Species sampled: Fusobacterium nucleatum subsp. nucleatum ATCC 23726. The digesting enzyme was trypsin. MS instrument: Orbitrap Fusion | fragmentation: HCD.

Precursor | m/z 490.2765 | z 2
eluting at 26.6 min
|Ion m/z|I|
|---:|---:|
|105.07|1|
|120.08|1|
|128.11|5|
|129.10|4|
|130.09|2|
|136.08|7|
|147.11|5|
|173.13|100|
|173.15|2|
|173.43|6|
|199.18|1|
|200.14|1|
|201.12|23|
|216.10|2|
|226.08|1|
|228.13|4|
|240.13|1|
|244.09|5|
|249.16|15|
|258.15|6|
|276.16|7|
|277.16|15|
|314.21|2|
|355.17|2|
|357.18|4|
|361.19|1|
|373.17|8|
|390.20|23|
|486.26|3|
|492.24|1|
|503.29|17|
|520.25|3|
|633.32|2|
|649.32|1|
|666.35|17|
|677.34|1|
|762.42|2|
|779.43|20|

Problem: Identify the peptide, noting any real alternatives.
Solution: SILYINEK, probability 99%

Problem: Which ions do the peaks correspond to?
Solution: 173.13 (a2+); 390.20 (y3+); 201.12 (b2+); 779.43 (y6+); 503.29 (y4+); 666.35 (y5+); 277.16 (internal LY); 249.16 (internal LY-CO); 373.17 (y3-NH3+); 136.08 (immonium Y); 276.16 (y2+); 258.15 (y2-H2O+); 244.09 (internal NE); 147.11 (y1+); 228.13 (internal IN); 129.10 (y1-H2O+); 357.18 (internal INE); 486.26 (y4-NH3+); 314.21 (b3+); 130.09 (y1-NH3+); 762.42 (y6-NH3+); 216.10 (internal NE-CO); 226.08 (internal NE-H2O); 200.14 (internal IN-CO); 649.32 (y5-NH3+)

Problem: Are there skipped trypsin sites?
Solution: The peptide contains none.

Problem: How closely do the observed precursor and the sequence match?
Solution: m/z calculated: 490.2766. Resulting error: -0.2 ppm.

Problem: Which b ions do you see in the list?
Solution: b2 and b3.